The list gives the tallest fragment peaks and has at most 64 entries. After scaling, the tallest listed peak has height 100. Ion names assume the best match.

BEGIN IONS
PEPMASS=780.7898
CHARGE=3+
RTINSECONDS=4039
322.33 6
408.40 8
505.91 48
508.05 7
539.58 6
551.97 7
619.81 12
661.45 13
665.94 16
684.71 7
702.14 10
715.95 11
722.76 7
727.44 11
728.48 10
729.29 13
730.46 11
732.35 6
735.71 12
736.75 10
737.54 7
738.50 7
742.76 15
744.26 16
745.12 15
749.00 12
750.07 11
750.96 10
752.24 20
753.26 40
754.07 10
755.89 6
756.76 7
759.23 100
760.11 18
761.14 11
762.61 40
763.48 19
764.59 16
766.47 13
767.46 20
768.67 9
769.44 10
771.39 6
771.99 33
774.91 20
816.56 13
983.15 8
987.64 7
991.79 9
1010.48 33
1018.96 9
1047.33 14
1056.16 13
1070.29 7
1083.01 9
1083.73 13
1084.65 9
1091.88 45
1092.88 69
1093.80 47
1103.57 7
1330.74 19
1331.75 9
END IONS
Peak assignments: 1010.48 [y4+], 505.91 [y4++], 619.81 [y6++], 684.71 [y7++], 749.00 [y8++], 991.79 [y10++], 661.45 [y10+++], 551.97 [b5++], 1330.74 [b7+], 665.94 [b7++], 722.76 [b8++], 816.56 [a3+], 774.91 [parent-H2O+++], 1331.75 [b7+ isotope]
Candidate: [TMT6plex]-EK[TMT6plex]QEEIDNYK[TMT6plex]K[TMT6plex]
Confidence in the match: 99%
Molecular formula: C93[13C]16H178N20[15N]4O31 | Bonds covered: 6 of 10 | Protein's organism: Homo sapiens | Neutral mass: 2339.348 Da | Residues the ladder does not order: K2-Q3, I6-D7, Y9-K11

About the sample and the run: The origin of the sample is Homo sapiens. Peptides were produced with trypsin as the protease. The instrument in this experiment was Orbitrap Fusion Lumos; ions were fragmented by CID. Expect fragment mass errors of up to 0.5 m/z.